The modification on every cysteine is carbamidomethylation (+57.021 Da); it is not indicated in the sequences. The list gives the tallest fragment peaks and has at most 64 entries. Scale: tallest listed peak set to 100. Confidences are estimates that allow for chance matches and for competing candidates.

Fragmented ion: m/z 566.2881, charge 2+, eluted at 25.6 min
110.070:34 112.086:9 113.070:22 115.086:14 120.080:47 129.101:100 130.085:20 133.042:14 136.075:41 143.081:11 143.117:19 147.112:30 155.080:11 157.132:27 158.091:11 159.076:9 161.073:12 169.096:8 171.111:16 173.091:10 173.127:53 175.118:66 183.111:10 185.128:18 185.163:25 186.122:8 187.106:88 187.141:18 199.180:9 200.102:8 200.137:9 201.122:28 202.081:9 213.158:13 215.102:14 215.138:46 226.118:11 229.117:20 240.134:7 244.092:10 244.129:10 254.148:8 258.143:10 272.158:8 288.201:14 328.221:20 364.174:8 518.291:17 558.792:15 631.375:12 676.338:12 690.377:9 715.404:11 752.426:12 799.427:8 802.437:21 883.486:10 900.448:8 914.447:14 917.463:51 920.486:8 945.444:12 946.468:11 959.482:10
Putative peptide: DVDGNITELR
Est. probability: 0.99
Modified residues: none | Formula: C46H78N14O19 | Calculated mass: 1130.5568 Da | Precursor mass error: +4.3 ppm | Share of listed intensity explained: 24% | Backbone bonds with an ion: 6 of 9 | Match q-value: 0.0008 | Neutral mass: 1130.562 Da | Order not shown by the fragments: D1-V2, G4-N5, T7-E8
Ion assignments: a2 = 187.106, y1 = 175.118, y8 = 917.463, y7 = 802.437, y4 = 518.291, b2 = 215.102, y2 = 288.201, y5 = 631.375, y1-17 = 158.091, imm(R-17) = 112.086

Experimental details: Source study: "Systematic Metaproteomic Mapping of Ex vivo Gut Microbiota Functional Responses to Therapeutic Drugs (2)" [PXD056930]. Digestion protease: trypsin. Fragmentation by HCD; spectra measured on Orbitrap Exploris 480.